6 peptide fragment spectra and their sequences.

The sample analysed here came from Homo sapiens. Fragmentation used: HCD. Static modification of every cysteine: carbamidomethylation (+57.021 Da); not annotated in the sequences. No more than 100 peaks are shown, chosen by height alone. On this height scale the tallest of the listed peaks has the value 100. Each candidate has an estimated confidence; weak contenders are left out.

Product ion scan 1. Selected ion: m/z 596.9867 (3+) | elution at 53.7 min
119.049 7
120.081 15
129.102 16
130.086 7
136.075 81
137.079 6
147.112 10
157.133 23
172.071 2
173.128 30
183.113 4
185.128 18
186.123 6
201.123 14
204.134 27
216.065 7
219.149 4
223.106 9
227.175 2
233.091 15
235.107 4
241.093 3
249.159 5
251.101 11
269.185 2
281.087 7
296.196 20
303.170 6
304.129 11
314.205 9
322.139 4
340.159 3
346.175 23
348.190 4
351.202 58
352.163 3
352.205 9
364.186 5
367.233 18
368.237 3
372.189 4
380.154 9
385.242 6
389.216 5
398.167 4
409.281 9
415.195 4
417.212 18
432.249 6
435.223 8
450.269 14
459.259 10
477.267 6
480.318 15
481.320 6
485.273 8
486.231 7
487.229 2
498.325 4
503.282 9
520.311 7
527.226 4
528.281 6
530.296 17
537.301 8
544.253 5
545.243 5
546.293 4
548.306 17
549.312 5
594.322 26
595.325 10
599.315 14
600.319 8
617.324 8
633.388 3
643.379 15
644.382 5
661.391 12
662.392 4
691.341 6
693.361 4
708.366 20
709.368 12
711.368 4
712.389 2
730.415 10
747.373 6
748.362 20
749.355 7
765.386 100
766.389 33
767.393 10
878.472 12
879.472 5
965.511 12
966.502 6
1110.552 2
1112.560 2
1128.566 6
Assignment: IAYSLLYSIGNGSVFGK
Confidence: 99%
Competing matches: none
Ion assignments: immonium F at 120.081 | y1-H2O at 129.102 | y1-NH3 at 130.086 | immonium Y at 136.075 | immonium Y isotope at 137.079 | y1 at 147.112 | a2 at 157.133 | internal GN at 172.071 | internal SL-CO at 173.128 | internal SL-H2O at 183.113 | b2 at 185.128 | y2-H2O at 186.123 | internal SL at 201.123 | y2 at 204.134 | internal YS-CO at 223.106 | internal LL at 227.175 | internal YS-H2O at 233.091 | internal AY at 235.107 | internal YS at 251.101 | internal SLL-H2O at 296.196 | internal AYS-H2O at 304.129 | internal SLL at 314.205 | internal AYS at 322.139 | y7-NH3++ at 346.175 | b3 at 348.190 | y3 at 351.202 | y3 isotope at 352.205 | internal YSL at 364.186 | internal SIGN at 372.189 | b4-H2O at 417.212 | b4 at 435.223 | y4 at 450.269 | internal YSLL at 477.267 | a5 at 520.311 | b5-H2O at 530.296 | y5 at 537.301 | b5 at 548.306 | b5 isotope at 549.312 | y6 at 594.322 | y6 isotope at 595.325 | b6-H2O at 643.379 | b6-H2O isotope at 644.382 | b6 at 661.391 | b6 isotope at 662.392 | y7-NH3 at 691.341 | y7 at 708.366 | y7 isotope at 709.368 | y8-H2O at 747.373 | y8-NH3 at 748.362 | y8 at 765.386 | y8 isotope at 766.389 | y8 2nd isotope at 767.393 | y9 at 878.472 | y9 isotope at 879.472 | y10 at 965.511 | y11-H2O at 1110.552 | y11 at 1128.566

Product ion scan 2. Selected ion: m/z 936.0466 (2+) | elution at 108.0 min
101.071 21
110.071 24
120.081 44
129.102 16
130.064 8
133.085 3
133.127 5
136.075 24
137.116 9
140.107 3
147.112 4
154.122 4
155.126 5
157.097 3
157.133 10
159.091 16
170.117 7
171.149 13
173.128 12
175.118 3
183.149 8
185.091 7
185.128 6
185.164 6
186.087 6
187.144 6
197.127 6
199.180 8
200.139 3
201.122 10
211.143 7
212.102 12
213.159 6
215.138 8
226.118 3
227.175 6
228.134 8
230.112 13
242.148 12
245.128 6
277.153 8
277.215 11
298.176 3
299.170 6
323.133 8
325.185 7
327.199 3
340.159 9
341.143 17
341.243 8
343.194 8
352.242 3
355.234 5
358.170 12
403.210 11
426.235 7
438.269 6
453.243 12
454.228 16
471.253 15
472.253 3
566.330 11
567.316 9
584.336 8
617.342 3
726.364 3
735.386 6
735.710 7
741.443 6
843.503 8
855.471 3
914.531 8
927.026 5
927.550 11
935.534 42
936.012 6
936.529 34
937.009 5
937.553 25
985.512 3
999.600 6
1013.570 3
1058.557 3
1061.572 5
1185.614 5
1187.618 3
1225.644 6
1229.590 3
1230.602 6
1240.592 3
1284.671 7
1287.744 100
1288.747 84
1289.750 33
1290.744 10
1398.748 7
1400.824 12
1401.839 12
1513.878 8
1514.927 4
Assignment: QTQLLPYLALLTIPMR
Confidence: 99%
Competing matches: none
Ion assignments: a1 at 101.071 | immonium Y at 136.075 | y1 at 175.118 | b2-H2O at 212.102 | b2 at 230.112 | internal TQL-H2O at 325.185 | b3-H2O at 340.159 | b3-NH3 at 341.143 | internal TQL at 343.194 | internal QLL at 355.234 | b3 at 358.170 | y3 at 403.210 | b4-H2O at 453.243 | b4-NH3 at 454.228 | b4 at 471.253 | b4 isotope at 472.253 | b5-H2O at 566.330 | b5-NH3 at 567.316 | b5 at 584.336 | y5 at 617.342 | y7 at 843.503 | prec-H2O++ at 927.026 | y11 at 1287.744 | y11 isotope at 1288.747 | y11 2nd isotope at 1289.750 | y11 3rd isotope at 1290.744 | y12 at 1400.824

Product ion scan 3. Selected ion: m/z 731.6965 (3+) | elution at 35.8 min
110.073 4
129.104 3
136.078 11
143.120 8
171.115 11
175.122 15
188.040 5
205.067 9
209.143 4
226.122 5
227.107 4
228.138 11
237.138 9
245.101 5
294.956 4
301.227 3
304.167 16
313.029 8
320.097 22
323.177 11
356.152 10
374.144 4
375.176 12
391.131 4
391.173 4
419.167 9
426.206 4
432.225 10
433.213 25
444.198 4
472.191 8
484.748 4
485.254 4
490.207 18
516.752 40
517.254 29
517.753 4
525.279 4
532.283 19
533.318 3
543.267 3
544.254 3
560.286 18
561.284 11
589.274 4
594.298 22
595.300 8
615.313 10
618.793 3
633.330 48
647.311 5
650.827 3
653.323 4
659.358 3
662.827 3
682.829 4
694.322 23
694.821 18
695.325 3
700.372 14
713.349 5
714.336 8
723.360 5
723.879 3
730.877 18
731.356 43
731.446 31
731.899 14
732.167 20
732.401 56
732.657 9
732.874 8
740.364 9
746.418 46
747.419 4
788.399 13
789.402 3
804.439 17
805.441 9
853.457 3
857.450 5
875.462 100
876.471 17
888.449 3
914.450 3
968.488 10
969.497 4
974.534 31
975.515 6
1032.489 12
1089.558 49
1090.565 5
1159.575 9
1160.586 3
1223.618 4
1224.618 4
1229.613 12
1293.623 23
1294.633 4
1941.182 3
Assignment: (carb)-VESMKKVAGMDVELTVEER
Confidence: 99%
Competing matches: none
Ion assignments: internal VA-CO at 143.120 | internal VA at 171.115 | y1 at 175.122 | internal VAG at 228.138 | y2 at 304.167 | y3 at 433.213 | b4-H2O at 472.191 | b4 at 490.207 | y4 at 532.283 | y5 at 633.330 | b12-H2O++ at 650.827 | y6 at 746.418 | y6 isotope at 747.419 | y7-H2O at 857.450 | y7 at 875.462 | y7 isotope at 876.471 | y8 at 974.534 | y9 at 1089.558 | y9 isotope at 1090.565

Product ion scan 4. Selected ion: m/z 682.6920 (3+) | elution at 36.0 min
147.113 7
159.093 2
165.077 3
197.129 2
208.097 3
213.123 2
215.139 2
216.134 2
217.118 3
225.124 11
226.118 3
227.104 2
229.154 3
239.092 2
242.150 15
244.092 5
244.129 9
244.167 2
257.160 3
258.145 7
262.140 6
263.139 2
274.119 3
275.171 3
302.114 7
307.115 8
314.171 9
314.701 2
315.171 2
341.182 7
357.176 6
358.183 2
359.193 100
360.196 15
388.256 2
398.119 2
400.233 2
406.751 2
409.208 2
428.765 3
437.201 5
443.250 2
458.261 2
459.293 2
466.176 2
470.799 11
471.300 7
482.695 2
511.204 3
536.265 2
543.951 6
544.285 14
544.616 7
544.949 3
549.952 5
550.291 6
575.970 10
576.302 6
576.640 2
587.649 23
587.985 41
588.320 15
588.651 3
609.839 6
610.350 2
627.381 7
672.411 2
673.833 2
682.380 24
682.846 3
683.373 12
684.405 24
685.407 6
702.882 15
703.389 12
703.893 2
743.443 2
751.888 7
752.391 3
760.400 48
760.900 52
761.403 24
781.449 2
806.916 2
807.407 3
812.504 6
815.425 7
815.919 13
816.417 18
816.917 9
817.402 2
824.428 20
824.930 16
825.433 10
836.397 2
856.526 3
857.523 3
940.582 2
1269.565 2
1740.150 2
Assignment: (carb)-NKIQDWYDKKGPAAIQK
Confidence: 90%
Competing matches: none
Ion assignments: y1 at 147.113 | immonium W at 159.093 | internal GPA at 226.118 | y5-NH3++ at 257.160 | y2-NH3 at 258.145 | y2 at 275.171 | internal IQD at 357.176 | internal IQD isotope at 358.183 | y3 at 388.256 | y8++ at 406.751 | y4 at 459.293 | y9++ at 470.799 | y9++ isotope at 471.300 | y14+++ at 549.952 | y14+++ isotope at 550.291 | y15+++ at 587.649 | y15+++ isotope at 587.985 | y15+++ 2nd isotope at 588.320 | y15+++ 3rd isotope at 588.651 | y11++ at 609.839 | y6-NH3 at 610.350 | y6 at 627.381 | y7 at 684.405 | y7 isotope at 685.407 | y12++ at 702.882 | y12++ isotope at 703.389 | y12++ 2nd isotope at 703.893 | y13-NH3++ at 751.888 | y13-NH3++ isotope at 752.391 | y13++ at 760.400 | y13++ isotope at 760.900 | y13++ 2nd isotope at 761.403 | y8 at 812.504 | y14-H2O++ at 815.425 | y14-NH3++ at 815.919 | y14-NH3++ isotope at 816.417 | y14-NH3++ 2nd isotope at 816.917 | y14++ at 824.428 | y14++ isotope at 824.930 | y14++ 2nd isotope at 825.433 | y9 at 940.582

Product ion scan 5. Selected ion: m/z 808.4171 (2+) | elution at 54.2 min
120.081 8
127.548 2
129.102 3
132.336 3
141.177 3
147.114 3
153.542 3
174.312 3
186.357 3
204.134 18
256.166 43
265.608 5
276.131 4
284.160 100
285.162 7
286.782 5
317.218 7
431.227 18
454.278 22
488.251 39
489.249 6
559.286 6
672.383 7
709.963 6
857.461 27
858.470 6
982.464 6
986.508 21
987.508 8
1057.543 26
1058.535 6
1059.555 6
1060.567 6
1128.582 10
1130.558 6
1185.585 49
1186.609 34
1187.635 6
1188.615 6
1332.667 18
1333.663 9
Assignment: (ac)-AGLFGAAEGQAFHLGK
Confidence: 99%
Competing matches: none
Ion assignments: immonium F at 120.081 | y1-H2O at 129.102 | y1 at 147.114 | y2 at 204.134 | a3 at 256.166 | b3 at 284.160 | b3 isotope at 285.162 | y3 at 317.218 | b4 at 431.227 | y4 at 454.278 | b5 at 488.251 | b5 isotope at 489.249 | b6 at 559.286 | y6 at 672.383 | y8 at 857.461 | y8 isotope at 858.470 | y9 at 986.508 | y9 isotope at 987.508 | y10 at 1057.543 | y11 at 1128.582 | y13 at 1332.667 | y13 isotope at 1333.663

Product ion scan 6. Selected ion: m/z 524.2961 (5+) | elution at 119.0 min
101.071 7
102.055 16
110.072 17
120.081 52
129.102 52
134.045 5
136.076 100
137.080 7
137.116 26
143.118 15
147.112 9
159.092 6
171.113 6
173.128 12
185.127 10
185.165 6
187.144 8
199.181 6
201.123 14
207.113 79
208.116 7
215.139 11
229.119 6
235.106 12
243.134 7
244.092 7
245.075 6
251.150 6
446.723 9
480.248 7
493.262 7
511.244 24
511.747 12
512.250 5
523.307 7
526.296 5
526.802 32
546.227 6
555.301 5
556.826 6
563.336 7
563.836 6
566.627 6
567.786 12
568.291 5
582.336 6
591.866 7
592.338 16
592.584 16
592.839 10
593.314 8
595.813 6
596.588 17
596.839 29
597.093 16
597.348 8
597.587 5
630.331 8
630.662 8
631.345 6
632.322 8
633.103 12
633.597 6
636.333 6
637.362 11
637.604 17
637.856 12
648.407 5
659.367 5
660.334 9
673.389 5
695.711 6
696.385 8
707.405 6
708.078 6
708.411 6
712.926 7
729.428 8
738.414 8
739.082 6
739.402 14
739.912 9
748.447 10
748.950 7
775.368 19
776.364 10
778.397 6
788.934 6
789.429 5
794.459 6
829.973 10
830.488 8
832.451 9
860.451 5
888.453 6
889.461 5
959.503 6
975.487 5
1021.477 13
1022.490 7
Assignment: AYGLKSGLKKQELLEALTKHFQD
Confidence: 90%
Competing matches: none
Ion assignments: immonium Q at 101.071 | immonium E at 102.055 | immonium H at 110.072 | immonium F at 120.081 | y1 at 134.045 | immonium Y at 136.076 | immonium Y isotope at 137.080 | a2 at 207.113 | a2 isotope at 208.116 | b2 at 235.106 | y2-H2O at 244.092 | y2-NH3 at 245.075 | y8++ at 480.248 | y4 at 546.227 | b7-NH3 at 660.334 | y18+++ at 695.711 | y19+++ at 738.414 | y6 at 775.368 | b15++ at 829.973 | y7 at 888.453 | y7 isotope at 889.461